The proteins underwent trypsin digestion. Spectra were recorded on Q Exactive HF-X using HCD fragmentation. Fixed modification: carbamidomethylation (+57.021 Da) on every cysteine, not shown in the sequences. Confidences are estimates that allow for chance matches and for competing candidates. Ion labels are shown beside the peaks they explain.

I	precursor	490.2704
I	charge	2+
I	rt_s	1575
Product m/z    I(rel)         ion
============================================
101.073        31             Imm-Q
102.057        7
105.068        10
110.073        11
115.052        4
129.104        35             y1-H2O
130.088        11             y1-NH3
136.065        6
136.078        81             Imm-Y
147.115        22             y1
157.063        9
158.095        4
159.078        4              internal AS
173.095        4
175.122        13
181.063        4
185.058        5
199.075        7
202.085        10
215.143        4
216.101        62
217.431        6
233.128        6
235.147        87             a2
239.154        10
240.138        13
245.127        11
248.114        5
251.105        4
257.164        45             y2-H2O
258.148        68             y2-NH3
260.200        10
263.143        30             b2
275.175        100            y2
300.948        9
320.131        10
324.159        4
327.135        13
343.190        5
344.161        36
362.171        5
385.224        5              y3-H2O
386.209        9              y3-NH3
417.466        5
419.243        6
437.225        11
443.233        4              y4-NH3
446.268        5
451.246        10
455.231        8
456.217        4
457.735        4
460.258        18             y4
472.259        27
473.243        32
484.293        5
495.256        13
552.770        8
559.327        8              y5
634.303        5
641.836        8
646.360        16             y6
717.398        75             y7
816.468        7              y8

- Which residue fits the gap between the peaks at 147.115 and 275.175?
  The gap comes to 128.060. The residue that fits is glutamine (Q), residue mass 128.059.

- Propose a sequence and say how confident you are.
  YVASVGQQK
Confidence: confident